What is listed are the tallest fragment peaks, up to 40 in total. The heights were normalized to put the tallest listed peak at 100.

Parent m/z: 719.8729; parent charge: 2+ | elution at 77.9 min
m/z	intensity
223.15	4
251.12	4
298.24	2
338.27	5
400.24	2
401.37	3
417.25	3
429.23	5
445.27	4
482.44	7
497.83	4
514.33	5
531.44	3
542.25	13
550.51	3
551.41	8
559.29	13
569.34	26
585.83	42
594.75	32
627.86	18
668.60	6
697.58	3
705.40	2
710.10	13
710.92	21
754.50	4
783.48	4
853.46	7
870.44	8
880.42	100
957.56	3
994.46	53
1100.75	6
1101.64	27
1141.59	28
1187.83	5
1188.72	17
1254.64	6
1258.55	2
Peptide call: LALFNPDVSWDR(+6)
Posterior probability: 99%
PTMs: a heavy SILAC label on R12
Formula: C60[13C]6H97N17O19
Calculated mass: 1437.7348 Da
Precursor error: -2.5 ppm
Intensity explained: 64%
Organism: Mus musculus
Neutral mass: 1437.731 Da
Marked peaks:
ion	m/z
y3 +WDR(+6)	482.44
y4 +S	569.34
y6 +DV	783.48
y7 +P	880.42
y8 +N	994.46
y8^2+	497.83
y9 +F	1141.59
y10 +L	1254.64
y10^2+	627.86
b3 +LAL	298.24
b4 +F	445.27
b5 +N	559.29
b8 +PDV	870.44
b9 +S	957.56
b11 +WD	1258.55
y4-H2O	551.41
b5-NH3	542.25
b7-NH3	754.50
b8-NH3	853.46
a4	417.25
a5	531.44
p-H2O^2+	710.92

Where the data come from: Organism: Mus musculus. The sample: strain: TtT/GF; material: cultured cells; silac mix: vehicle (light) and TGFβ (heavy); fraction: fraction 3. Proteolysis was carried out with trypsin. MS instrument: LTQ Orbitrap. Low-resolution MS/MS; allow 0.5 m/z on fragment masses.